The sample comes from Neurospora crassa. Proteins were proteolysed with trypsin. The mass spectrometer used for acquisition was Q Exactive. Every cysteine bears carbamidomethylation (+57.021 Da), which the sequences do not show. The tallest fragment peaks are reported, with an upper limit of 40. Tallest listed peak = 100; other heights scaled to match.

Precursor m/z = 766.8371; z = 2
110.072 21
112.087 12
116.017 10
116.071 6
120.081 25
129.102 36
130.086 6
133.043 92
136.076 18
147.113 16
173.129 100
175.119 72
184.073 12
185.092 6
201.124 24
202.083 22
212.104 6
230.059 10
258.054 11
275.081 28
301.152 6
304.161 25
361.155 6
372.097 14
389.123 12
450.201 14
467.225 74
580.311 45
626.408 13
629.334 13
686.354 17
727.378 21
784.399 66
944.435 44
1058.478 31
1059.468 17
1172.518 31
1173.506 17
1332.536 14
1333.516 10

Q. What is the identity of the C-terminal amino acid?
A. That is arginine (R).

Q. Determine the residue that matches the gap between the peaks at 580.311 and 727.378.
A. Observed difference: 147.067. Matching residue: phenylalanine (F). Residue mass: 147.068.

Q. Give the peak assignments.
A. y(1) = 175.12; y(2) = 304.16; y(3) = 467.23; y(4) = 580.31; y(5) = 727.38; y(6) = 784.40; y(7) = 944.44; y(8) = 1058.48; y(9) = 1172.52; y(10) = 1332.54; b(2) = 201.12; b(3) = 361.16; y(3)-NH3 = 450.20; a(2) = 173.13; int. CN = 275.08; int. CNN = 389.12; imm(R-NH3) = 112.09; imm(F) = 120.08; imm(C(cam)) = 133.04; imm(Y) = 136.08

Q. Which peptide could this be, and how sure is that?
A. SLCNNCGFIYER 99%

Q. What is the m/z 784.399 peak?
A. Peak m/z 784.399 -> y(6): the last 6 residues (GFIYER), charge 1+.

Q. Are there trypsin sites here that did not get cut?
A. Zero.

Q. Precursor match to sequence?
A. The computed m/z is 766.8347; the error is therefore +3.2 ppm.

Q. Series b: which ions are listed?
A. b2 and b3.